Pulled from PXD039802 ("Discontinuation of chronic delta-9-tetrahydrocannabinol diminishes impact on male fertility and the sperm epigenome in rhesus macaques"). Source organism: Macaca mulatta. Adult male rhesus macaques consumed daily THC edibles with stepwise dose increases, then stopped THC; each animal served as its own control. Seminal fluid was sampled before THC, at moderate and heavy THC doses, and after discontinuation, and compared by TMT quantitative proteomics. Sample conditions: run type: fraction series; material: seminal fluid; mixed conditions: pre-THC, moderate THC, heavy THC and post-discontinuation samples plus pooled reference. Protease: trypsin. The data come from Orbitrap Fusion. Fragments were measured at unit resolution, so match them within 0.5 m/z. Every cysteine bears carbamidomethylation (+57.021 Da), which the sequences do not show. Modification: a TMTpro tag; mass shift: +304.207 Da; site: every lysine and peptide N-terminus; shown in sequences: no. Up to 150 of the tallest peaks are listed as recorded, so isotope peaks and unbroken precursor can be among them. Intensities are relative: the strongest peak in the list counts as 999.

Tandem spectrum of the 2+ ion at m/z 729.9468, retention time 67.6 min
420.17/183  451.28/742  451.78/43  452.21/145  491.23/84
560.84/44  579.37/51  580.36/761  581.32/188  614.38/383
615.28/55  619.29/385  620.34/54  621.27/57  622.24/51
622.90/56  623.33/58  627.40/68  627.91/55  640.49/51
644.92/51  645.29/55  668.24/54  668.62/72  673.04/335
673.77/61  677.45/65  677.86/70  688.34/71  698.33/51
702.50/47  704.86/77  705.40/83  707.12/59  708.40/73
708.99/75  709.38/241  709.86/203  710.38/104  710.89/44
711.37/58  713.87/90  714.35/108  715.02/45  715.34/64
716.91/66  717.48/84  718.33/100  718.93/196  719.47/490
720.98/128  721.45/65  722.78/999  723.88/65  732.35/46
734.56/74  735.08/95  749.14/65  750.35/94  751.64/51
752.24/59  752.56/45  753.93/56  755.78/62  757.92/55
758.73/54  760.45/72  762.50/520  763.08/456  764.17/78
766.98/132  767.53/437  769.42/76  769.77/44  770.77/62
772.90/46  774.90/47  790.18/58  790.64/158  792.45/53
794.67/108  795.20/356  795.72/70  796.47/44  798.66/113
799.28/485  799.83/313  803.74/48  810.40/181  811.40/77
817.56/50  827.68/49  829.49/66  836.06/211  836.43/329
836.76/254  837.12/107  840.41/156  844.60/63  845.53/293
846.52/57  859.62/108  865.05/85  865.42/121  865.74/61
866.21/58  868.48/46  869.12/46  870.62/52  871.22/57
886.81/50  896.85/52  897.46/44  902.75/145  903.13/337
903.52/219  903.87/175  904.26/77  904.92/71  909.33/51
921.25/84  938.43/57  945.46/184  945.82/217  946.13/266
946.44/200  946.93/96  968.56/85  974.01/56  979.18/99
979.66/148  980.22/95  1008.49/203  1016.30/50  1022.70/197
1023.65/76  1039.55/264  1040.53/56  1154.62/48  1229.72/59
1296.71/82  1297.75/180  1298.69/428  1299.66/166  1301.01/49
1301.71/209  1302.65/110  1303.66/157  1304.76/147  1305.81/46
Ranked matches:
  DAQILYK, probability 90%
Chemical formula: C55[13C]14H113N11[15N]4O18 | Monoisotopic mass: 1457.8739 Da | Explained intensity: 17% | Backbone bonds with an ion: 6 of 6 | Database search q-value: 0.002 | Neutral mass: 1457.879 Da | Order not fixed by the main ion series: none
Marked peaks: {"451.28": "y1", "614.38": "y2", "840.41": "y4", "968.56": "y5", "1039.55": "y6", "420.17": "b1", "491.23": "b2", "619.29": "b3", "732.35": "b4", "845.53": "b5", "1008.49": "b6", "709.38": "y3-18", "714.35": "b4-18", "720.98": "precursor-18^2", "615.28": "y2+i", "620.34": "b3+i", "846.52": "b5+i", "1040.53": "y6+i"}